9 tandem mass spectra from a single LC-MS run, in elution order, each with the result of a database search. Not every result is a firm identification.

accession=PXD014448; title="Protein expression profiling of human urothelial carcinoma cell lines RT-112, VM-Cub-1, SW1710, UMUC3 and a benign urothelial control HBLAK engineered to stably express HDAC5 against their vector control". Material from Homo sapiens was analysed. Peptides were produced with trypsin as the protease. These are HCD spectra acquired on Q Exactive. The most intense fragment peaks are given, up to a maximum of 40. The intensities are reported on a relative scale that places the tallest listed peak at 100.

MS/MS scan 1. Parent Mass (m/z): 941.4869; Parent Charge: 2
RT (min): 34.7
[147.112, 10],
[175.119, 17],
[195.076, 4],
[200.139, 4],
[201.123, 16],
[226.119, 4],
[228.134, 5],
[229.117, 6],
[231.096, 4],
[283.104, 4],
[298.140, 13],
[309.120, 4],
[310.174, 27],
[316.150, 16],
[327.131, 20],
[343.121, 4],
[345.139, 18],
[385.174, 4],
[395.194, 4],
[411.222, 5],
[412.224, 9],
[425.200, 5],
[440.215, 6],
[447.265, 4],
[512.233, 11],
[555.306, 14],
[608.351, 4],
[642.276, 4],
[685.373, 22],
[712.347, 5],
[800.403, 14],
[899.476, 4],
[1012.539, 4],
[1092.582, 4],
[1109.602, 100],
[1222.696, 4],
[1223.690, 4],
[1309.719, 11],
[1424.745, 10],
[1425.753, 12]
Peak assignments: 175.119 y1 +R; 447.265 y3 +SK(+57.02); 685.373 y5 +TH; 800.403 y6 +D; 899.476 y7 +V; 1012.539 y8 +L; 1109.602 y9 +P; 555.306 y9(2+); 1222.696 y10 +L; 1309.719 y11 +S; 1424.745 y12 +D; 231.096 b2 +ET; 345.139 b3 +N; 1092.582 y9-17; 327.131 b3-18; 440.215 b4-18; 642.276 b6-18; 200.139 NL-28 internal; 201.123 SL internal; 228.134 NL internal; 229.117 LD internal; 298.140 LDS-18 internal; 316.150 LDS internal; 1223.690 y10 iso1; 1425.753 y12 iso1
Ranking:
1) ETNLDSLPLVDTHSK(+57.02)R, 65%
2) ETNLDSLPLVDTH(+57.02)SKR, 10%

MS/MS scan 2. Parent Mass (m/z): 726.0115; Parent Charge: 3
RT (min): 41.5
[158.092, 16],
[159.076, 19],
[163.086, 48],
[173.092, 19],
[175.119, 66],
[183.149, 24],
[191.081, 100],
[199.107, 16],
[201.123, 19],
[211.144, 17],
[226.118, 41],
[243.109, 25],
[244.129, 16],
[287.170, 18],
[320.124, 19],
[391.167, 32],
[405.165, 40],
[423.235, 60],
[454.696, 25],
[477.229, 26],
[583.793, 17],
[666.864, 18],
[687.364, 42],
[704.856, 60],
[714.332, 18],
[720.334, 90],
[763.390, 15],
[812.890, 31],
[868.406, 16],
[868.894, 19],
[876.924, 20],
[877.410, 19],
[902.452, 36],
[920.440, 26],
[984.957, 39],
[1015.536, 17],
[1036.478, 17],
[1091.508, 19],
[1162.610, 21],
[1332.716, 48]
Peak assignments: 175.119 y1 +R; 423.235 y3 +FT; 583.793 y9(2+); 704.856 y11(2+) +IE; 812.890 y13(2+) +TD; 876.924 y14(2+) +Q; 920.440 y15(2+) +S; 158.092 y1-17; 1036.478 y8-17; 320.124 b3-17; 720.334 precursor-17(3+)
Ranking:
1) KGESQTDIEITREEDFTR with a sodium ion in place of a proton (+21.982 Da); the site is not settled, 40%

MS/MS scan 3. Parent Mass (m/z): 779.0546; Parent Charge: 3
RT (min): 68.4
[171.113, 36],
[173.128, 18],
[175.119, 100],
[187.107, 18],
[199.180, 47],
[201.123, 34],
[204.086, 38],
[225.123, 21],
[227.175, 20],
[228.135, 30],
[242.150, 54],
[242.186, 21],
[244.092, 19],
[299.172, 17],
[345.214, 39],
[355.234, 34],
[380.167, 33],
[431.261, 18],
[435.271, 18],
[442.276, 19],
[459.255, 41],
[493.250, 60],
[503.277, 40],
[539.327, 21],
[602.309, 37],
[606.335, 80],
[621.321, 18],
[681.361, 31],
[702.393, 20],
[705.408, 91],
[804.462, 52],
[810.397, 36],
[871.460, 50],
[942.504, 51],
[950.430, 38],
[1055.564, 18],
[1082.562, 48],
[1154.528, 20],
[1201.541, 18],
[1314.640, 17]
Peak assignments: 431.261 y4; 681.361 y6 +SY; 810.397 y7 +E; 1154.528 y10 +TDQ; 380.167 b4; 493.250 b5 +I; 606.335 b6 +I; 705.408 b7 +V; 804.462 b8 +V; 1082.562 b10 +YD
Ranking:
1) (+57.02)-GAHGIIVVYDVTDQESYANVK, 50%
2) GAH(+57.02)GIIVVYDVTDQESYANVK, 20%

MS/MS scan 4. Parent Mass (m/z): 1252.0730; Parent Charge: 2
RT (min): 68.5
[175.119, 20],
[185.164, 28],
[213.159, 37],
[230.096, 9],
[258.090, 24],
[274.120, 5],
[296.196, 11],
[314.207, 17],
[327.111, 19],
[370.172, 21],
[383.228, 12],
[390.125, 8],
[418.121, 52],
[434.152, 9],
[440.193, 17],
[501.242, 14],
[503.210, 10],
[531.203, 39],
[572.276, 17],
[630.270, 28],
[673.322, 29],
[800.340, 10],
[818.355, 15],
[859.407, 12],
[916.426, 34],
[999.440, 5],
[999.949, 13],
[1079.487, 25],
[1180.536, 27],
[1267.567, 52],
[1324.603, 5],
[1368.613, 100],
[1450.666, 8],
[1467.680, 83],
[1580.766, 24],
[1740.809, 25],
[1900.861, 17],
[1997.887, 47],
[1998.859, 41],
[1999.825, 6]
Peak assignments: 175.119 y1 +R; 213.159 b2 +LV; 314.207 b3 +T; 818.355 b7; 1267.567 y10-18; 296.196 b3-18; 383.228 b4-18; 800.340 b7-18; 185.164 a2; 418.121 PC(+57.02)C(+57.02) internal; 434.152 C(+57.02)C(+57.02)I internal; 531.203 PC(+57.02)C(+57.02)I internal; 630.270 PC(+57.02)C(+57.02)IV internal
Ranking:
1) LVTSPC(+57.02)C(+57.02)IVTSTYGWTANM(+57.02)ER, 25%
2) LVTSPC(+57.02)C(+57.02)IVTSTYGWTANME(+57.02)R, 10%

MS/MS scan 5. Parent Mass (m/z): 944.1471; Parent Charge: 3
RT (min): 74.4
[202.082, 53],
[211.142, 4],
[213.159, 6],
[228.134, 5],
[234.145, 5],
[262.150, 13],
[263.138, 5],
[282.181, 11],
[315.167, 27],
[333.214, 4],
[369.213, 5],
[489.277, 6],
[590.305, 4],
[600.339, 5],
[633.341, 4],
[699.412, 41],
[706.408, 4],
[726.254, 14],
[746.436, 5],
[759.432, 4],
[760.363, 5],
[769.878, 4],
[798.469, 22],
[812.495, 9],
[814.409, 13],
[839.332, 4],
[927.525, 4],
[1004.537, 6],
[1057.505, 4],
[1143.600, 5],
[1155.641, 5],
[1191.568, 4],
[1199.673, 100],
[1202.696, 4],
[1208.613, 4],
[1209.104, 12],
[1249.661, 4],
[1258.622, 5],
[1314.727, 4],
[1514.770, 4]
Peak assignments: 333.214 y3 +SVK; 706.408 y6 +PLY; 1004.537 y9 +PNS; 1209.104 y21(2+); 1258.622 y22(2+) +V; 202.082 b2 +SN; 315.167 b3 +L
Ranking:
1) SNLVDNTN(+0.98)QVEVLQRDPNSPLYSVK, 15%
2) SNLVDN(+0.98)TNQVEVLQRDPNSPLYSVK, 15%

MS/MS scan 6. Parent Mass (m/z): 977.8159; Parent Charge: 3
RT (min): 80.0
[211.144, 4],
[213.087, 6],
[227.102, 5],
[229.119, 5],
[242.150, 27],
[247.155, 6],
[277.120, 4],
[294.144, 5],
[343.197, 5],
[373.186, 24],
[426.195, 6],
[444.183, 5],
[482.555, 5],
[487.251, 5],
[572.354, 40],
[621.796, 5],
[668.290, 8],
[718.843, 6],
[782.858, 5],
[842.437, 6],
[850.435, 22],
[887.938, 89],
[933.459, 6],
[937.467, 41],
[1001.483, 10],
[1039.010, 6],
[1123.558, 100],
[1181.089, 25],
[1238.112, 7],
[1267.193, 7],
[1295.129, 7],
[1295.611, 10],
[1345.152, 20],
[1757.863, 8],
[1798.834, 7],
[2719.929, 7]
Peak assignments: 572.354 y5; 850.435 y7 +YD; 782.858 y13(2+); 887.938 y15(2+) +PI; 937.467 y16(2+) +V; 1001.483 y17(2+) +Q; 1123.558 y19(2+) +PF; 1345.152 y23(2+); 242.150 b2 +IQ; 343.197 b3 +T; 1757.863 y15-17; 668.290 b6-17; 211.144 PI internal; 229.119 DL internal; 373.186 PFQ internal; 444.183 TNNN internal
Ranking:
1) IQTNNNPFQVPIEEQRGDYDLNAVR selected as M+1, 65%
2) IQTNNN(+0.98)PFQVPIEEQRGDYDLNAVR, 25%

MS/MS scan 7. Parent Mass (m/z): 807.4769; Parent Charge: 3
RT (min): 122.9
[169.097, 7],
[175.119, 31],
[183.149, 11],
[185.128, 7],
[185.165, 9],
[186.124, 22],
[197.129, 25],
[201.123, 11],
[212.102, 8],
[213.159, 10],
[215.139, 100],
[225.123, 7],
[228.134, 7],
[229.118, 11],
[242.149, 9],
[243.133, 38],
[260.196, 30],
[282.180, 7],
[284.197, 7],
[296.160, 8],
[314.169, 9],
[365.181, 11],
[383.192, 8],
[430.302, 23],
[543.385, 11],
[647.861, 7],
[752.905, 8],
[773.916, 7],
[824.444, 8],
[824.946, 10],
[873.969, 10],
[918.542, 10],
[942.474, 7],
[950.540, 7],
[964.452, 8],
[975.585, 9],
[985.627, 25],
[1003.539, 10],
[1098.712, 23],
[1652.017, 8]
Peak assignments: 260.196 y2 +LK; 430.302 y4 +GL; 543.385 y5 +L; 985.627 y9; 1098.712 y10 +L; 918.542 y17(2+); 243.133 b2 +EL; 314.169 b3 +A; 225.123 b2-18; 296.160 b3-18; 383.192 b4-18; 773.916 b15-18(2+); 824.444 b16-18(2+); 873.969 b17-18(2+); 215.139 a2; 185.128 LA internal; 185.165 VI-28 internal; 201.123 LS internal; 213.159 VI internal; 284.197 ILG internal; 824.946 b16-18(2+) iso1
Ranking:
1) ELASALKSALSGH(+57.02)LETVILGLLK, 25%
2) ELASALK(+57.02)SALSGHLETVILGLLK, 10%

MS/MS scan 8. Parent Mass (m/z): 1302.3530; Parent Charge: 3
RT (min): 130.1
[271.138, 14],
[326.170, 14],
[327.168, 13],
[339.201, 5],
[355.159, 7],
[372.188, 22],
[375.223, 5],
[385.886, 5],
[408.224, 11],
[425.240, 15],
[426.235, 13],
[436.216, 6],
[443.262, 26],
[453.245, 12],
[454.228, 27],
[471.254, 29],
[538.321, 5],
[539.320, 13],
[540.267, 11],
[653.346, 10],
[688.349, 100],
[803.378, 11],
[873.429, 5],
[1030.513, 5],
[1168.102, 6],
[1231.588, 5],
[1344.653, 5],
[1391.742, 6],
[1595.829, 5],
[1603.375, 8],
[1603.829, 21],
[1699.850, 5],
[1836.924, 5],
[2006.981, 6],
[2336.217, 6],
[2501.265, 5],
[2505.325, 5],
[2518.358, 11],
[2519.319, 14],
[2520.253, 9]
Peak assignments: 375.223 y3 +VEK; 688.349 y6 +PSE; 803.378 y7 +D; 1030.513 y9 +NL; 1231.588 y11 +NS; 1344.653 y12 +L; 1699.850 y15 +NQL; 1836.924 y16 +H; 2006.981 y18 +GL; 1168.102 y21(2+) +SLQ; 2505.325 y23 +GI; 372.188 b4; 471.254 b5 +V; 355.159 b4-17; 453.245 b5-18; 454.228 b5-17; 443.262 a5; 271.138 GNV internal; 326.170 IDP internal; 425.240 VIDP internal; 538.321 PLDVI internal; 539.320 PLDVI internal iso1
Ranking:
1) SLGNVIDPLDVIYGISLQGLHNQLLNSNLDPSEVEK selected as M+1, 85%

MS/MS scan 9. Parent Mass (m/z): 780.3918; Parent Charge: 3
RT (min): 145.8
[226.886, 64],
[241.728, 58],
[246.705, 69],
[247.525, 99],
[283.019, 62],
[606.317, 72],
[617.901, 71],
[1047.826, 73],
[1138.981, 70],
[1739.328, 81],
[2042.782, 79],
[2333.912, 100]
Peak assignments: 606.317 y10(2+)
Ranking:
1) KLC(+57.02)ELQPEEKC(+57.02)C(+57.02)VVGTLFK selected as M+1, 30%